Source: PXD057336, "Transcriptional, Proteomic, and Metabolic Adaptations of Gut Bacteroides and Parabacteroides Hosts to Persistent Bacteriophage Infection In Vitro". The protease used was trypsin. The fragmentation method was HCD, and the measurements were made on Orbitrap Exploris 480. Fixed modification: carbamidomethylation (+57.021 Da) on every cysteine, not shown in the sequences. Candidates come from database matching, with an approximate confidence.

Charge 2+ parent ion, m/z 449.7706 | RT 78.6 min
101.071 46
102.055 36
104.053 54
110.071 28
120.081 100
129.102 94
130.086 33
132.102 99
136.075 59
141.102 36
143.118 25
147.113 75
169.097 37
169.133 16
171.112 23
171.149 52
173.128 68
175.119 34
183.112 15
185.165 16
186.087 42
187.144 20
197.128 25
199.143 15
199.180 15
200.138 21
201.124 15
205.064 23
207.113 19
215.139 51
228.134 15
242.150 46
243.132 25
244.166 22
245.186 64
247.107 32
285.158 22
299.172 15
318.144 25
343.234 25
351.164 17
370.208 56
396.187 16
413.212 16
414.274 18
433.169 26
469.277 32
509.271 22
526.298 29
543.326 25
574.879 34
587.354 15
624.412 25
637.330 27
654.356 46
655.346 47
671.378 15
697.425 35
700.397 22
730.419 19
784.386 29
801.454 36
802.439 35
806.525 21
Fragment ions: y1 +L (132.102) | y2 +L (245.186) | b2 +LQ (242.150) | b3 +Q (370.208) | b4 +V (469.277) | b5 +G (526.298) | b6 +Q (654.356) | b5-NH3 (509.271) | b6-NH3 (637.330) | Q immonium (101.071)
Leading candidate: LQQVGQLL (prob. 0.99)
PTMs: none | Formula: C40H71N11O12 | Calculated mass: 897.5284 Da | Mass error: -1.9 ppm | Matched intensity: 22% | Precursor neutral mass: 897.527 Da